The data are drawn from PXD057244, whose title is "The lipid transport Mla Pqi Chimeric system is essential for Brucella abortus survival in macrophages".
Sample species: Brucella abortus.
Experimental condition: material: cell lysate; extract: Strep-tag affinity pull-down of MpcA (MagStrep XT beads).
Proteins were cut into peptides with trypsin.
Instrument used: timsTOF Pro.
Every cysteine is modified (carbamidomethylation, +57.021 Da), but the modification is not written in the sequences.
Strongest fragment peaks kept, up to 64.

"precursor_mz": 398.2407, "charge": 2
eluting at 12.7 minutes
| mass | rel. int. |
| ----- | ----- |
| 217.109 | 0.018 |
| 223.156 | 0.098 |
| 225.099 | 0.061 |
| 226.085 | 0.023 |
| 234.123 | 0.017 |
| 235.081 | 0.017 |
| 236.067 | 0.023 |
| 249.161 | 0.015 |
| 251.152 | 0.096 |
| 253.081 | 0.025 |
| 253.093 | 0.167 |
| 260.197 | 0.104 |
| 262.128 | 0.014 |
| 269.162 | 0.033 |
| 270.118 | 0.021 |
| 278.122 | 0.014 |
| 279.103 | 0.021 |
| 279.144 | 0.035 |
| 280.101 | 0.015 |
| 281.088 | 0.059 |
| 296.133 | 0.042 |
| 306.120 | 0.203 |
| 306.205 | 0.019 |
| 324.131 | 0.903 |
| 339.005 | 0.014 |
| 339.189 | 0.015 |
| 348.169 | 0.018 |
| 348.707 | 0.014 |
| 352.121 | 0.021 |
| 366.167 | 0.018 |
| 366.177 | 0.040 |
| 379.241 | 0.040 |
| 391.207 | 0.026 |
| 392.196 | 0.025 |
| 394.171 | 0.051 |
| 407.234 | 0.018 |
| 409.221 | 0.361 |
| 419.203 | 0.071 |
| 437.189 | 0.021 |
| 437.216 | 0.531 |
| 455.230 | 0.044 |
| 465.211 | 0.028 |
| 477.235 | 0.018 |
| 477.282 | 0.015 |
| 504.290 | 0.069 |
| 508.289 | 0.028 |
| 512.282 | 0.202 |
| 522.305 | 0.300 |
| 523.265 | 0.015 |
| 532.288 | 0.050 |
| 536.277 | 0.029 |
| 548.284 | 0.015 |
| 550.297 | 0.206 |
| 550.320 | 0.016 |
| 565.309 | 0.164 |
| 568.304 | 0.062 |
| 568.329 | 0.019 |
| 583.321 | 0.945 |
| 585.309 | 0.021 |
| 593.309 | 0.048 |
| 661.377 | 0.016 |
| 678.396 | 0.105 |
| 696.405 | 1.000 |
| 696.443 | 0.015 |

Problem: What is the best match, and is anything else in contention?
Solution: VLADHLK
Certainty: high, 90%
Also possible: none

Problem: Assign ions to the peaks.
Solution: 696.405 is y6, 583.321 is y5, 324.131 is internal-ADH, 437.216 is internal-LADH, 512.282 is y4, 565.309 is y5-H2O, 678.396 is y6-H2O, 260.197 is y2, 366.177 is internal-DHL, 536.277 is b5, 508.289 is a5, 348.707 is y6++

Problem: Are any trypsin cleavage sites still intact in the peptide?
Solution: Zero missed sites.

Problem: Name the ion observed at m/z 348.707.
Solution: Ion y6++ is the peak at m/z 348.707: the last 6 residues (LADHLK), charge 2+.

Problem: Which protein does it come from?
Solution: D-erythrulose-4-phosphate isomerase (eryI, Q9ZB26), residues 17 to 23.

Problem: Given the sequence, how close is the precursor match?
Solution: The expected m/z is 398.2398, making the error +2.3 ppm.